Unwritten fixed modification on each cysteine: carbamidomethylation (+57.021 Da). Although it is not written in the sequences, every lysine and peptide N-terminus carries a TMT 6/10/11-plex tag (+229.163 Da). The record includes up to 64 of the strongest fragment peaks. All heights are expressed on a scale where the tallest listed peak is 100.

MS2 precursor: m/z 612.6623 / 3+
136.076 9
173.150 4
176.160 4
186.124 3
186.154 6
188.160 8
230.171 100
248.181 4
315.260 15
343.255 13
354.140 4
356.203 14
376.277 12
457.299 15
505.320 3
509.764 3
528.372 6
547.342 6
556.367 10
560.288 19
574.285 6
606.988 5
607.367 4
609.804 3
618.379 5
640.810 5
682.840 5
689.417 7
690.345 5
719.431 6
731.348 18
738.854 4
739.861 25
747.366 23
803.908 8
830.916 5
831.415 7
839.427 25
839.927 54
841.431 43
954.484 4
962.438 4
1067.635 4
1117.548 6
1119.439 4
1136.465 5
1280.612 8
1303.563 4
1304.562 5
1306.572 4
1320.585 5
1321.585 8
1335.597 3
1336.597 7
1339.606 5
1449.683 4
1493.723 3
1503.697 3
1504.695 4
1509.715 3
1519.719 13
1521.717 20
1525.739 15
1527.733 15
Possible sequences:
1. INVYYNEAAGNK + a sodium ion in place of a proton (+21.982 Da) (site open) (90%)
Protein match: Tubulin beta-2A chain (Tubb2a, Q7TMM9); Residues: 47-58; Taxon: Mus musculus; Measured neutral mass: 1834.965 Da
Annotation:
imm(Y) 136.076
cleaved tag 230.171
a1 315.260
b1 343.255
y1 376.277
b2 457.299
a3 528.372
y3 547.342
b3 556.367
prec-17^3+ 606.988
y4 618.379
y9^2+ 640.810
y5 689.417
y10^2+ 690.345
b4 719.431
y11-17^2+ 738.854
y11^2+ 747.366
y7 954.484
y8 1117.548
y9 1280.612
y11 1493.723

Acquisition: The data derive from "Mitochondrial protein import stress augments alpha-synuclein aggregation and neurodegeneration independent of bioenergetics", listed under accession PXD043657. The material is from Mus musculus. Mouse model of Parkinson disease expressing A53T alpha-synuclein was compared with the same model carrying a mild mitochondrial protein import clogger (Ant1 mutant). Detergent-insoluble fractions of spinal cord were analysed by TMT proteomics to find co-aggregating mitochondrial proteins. Proteins were cut into peptides with trypsin. The data come from Orbitrap Fusion Lumos.